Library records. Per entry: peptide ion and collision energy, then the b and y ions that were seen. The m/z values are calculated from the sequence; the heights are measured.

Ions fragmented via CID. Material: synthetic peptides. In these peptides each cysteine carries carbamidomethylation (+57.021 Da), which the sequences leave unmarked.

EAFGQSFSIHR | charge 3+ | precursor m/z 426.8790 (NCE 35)
156.59	1	y2 2+
175.12	6	y1
201.09	5	b2
213.13	3	y3 2+
256.65	44	y4 2+
312.18	9	y2
330.18	233	y5 2+
373.70	541	y6 2+
405.18	5	b4
425.26	1	y3
437.73	145	y7 2+
466.24	999	y8 2+
512.29	8	y4
552.76	2	b10 2+
575.29	5	y10 2+
620.27	1	b6
659.36	3	y5
746.39	1	y6
767.34	1	b7

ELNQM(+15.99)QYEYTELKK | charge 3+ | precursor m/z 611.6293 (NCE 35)
194.65	1	y3 2+
243.13	72	b2
259.17	9	y4 2+
275.21	13	y2
357.18	18	b3
388.29	35	y3
485.24	5	b4
537.28	140	y8 2+
618.38	27	y5
632.27	7	b5
674.83	631	y10 2+
738.86	825	y11 2+
760.33	14	b6
781.45	44	y6
795.88	999	y12 2+
843.89	5	b13 2+
852.42	13	y13 2+
910.49	14	y7
923.39	4	b7
1052.44	5	b8
1073.55	6	y8
1201.61	2	y9
1215.50	1	b9
1316.55	3	b10
1348.65	1	y10
1445.59	1	b11
1558.67	1	b12

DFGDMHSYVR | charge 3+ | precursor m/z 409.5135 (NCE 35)
137.60	1	y2 2+
175.12	49	y1
219.13	3	y3 2+
263.10	412	b2
274.19	20	y2
320.12	14	b3
331.17	52	y5 2+
352.13	7	b6 2+
396.69	325	y6 2+
435.15	40	b4
437.25	10	y3
454.21	167	y7 2+
482.72	999	y8 2+
524.28	34	y4
526.71	2	b9 2+
556.25	62	y9 2+
566.19	1	b5
661.34	5	y5
790.28	4	b7
792.38	1	y6
907.41	1	y7